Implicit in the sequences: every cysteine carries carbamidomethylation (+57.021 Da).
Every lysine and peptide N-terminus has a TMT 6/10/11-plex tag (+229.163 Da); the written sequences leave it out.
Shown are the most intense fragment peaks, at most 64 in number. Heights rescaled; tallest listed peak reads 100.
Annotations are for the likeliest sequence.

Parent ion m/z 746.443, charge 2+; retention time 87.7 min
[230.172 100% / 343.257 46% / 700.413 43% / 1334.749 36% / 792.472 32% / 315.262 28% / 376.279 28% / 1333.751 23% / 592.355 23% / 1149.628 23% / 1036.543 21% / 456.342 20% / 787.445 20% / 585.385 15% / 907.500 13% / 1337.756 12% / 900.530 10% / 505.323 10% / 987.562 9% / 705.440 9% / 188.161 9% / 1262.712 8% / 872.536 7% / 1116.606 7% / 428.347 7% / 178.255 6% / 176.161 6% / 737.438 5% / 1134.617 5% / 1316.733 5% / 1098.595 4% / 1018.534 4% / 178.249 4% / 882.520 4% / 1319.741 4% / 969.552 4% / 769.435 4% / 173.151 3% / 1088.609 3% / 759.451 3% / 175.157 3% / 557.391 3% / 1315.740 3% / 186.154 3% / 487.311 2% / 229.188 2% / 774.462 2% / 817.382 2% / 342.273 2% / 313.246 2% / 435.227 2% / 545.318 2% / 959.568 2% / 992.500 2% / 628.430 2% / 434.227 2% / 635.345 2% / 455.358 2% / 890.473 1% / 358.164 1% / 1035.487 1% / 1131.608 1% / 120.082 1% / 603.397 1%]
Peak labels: 376.279 [y1+], 505.323 [y2+], 592.355 [y3+], 705.440 [y4+], 792.472 [y5+], 907.500 [y6+], 1036.543 [y7+], 1149.628 [y8+], 343.257 [b1+], 456.342 [b2+], 585.385 [b3+], 700.413 [b4+], 787.445 [b5+], 900.530 [b6+], 987.562 [b7+], 1116.606 [b8+], 487.311 [y2-H2O+], 774.462 [y5-H2O+], 890.473 [y6-NH3+], 1018.534 [y7-H2O+], 1131.608 [y8-H2O+], 769.435 [b5-H2O+], 882.520 [b6-H2O+], 969.552 [b7-H2O+], 1098.595 [b8-H2O+], 315.262 [a1+], 428.347 [a2+], 557.391 [a3+], 759.451 [a5+], 872.536 [a6+], 959.568 [a7+], 1088.609 [a8+], 737.438 [p-H2O++], 358.164 [internal IED], 230.172 [cleaved tag]
Top hit: LIEDSLSEK, firm
Theoretical neutral mass: 1490.8598 Da | Intensity explained: 77% | Protein match: ATPase AAA-2 domain protein (Dhaf_0389, B8G1T3) | Protein positions: 780-788 | Precursor neutral mass: 1490.871 Da | Stretches of unproven order: none

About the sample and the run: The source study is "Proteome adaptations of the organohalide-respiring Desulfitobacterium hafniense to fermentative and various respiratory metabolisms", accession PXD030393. The sample was sourced from Desulfitobacterium hafniense DCB-2. Recorded for this sample: strain: DCB-2; material: cells; extract: OFF-Gel peptide fraction; fraction: 01. Enzyme used for proteolysis: trypsin. These are HCD spectra acquired on Orbitrap Fusion Lumos.